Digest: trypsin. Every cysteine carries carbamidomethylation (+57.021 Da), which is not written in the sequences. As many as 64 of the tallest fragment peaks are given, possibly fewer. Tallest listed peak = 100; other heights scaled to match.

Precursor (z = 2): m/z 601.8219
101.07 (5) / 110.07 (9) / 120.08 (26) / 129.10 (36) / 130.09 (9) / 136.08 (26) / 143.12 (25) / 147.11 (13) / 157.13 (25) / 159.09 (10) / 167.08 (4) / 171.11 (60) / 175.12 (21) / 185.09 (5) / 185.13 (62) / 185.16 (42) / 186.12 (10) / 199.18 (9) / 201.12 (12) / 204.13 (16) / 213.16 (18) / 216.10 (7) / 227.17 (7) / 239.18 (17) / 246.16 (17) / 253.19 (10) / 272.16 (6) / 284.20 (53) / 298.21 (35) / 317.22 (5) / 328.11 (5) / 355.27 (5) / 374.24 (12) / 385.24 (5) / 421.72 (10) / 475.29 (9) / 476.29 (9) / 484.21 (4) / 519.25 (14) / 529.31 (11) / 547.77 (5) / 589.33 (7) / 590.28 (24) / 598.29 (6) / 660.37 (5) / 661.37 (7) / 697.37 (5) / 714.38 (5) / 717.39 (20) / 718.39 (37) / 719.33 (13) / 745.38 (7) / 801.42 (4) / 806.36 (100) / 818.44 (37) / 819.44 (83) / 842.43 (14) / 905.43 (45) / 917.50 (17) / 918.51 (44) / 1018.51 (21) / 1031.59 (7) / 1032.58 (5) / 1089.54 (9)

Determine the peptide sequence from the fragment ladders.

With a charge of 2+, the precursor at m/z 601.8219 amounts to 1201.629 Da as a neutral molecule.

The y ladder begins at 19.018 (water plus a proton) and is read from the C-terminus:
y1 175.12: +156.10 = R
y2 246.16: +71.04 = A
y? 519.25: +273.09 = a gap, not read here
y? 590.28: +71.03 = A
y? 719.33: +129.05 = E
y? 806.36: +87.03 = S
y? 905.43: +99.07 = V
y? 1018.51: +113.08 = L/I
y? 1089.54: +71.03 = A
Delta mass, final y ion to intact peptide (MH+): 113.10 = L/I

We read the b series from the N-terminus, starting from a proton (1.007):
b2 185.13: +184.12 = a gap (could be A + L/I, in either order)
b3 298.21: +113.08 = L/I

Partial sequence: LALVSEA[273.09]AR. Read L as L or I.

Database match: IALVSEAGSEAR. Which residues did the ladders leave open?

The gap of 273.09 is GSE, calculated 273.096.
Whole peptide: calculated 1201.630 Da, measured 1201.629.

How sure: 99%
Peak identities:
- 157.13: a(2)
- 175.12: y(1)
- 185.13: b(2)
- 216.10: AGS internal
- 246.16: y(2)
- 298.21: b(3)
- 519.25: y(5)
- 590.28: y(6)
- 719.33: y(7)
- 806.36: y(8)
- 905.43: y(9)
- 1018.51: y(10)
- 1089.54: y(11)
Probably mixed in: VAIVTGANTGIGK [z=2] - y(1) 147.11, b(2) 171.11, y(2) 204.13, b(3) 284.20, y(3) 317.22, y(4) 374.24, y(5) 475.29, y(6) 589.33, y(7) 660.37, y(8) 717.39, y(9) 818.44